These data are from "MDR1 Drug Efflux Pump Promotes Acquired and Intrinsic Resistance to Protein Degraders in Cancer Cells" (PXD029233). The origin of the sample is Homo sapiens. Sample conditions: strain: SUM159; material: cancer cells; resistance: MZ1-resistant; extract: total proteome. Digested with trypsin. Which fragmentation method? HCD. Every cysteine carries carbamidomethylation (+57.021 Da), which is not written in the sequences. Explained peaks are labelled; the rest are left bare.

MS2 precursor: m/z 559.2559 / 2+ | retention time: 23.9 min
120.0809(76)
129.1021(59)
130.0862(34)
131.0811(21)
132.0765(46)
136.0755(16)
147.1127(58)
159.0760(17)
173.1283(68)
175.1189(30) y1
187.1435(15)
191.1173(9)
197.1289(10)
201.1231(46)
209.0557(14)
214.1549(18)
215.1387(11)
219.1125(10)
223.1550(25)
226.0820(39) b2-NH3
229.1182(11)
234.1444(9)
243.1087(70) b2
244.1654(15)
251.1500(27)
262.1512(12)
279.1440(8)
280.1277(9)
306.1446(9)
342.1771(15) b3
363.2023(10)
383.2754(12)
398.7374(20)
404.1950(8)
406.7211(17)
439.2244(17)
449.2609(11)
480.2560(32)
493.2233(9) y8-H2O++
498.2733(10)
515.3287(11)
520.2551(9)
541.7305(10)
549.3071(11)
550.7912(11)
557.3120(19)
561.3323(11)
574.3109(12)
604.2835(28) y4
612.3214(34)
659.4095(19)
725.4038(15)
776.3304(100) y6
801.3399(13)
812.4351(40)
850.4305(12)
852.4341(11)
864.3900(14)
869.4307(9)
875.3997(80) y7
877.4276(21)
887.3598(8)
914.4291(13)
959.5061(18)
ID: NQVGDENWR (prob. 0.99)
Elemental formula: C46H68N16O17; Monoisotopic mass: 1116.4948 Da; Share of listed intensity explained: 25%; Bonds covered: 4 of 8; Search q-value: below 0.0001; Protein's organism: Homo sapiens; Precursor neutral mass: 1116.497 Da; Order not fixed by the main ion series: N1-Q2, G4-D5, E6-W8
Probably co-isolated: SAFSINHVSR (2+, m/z 559.29): b2 159.08, y2 262.15, b3 306.14, y5 612.32, y6 725.40, y7 812.44, y8 959.51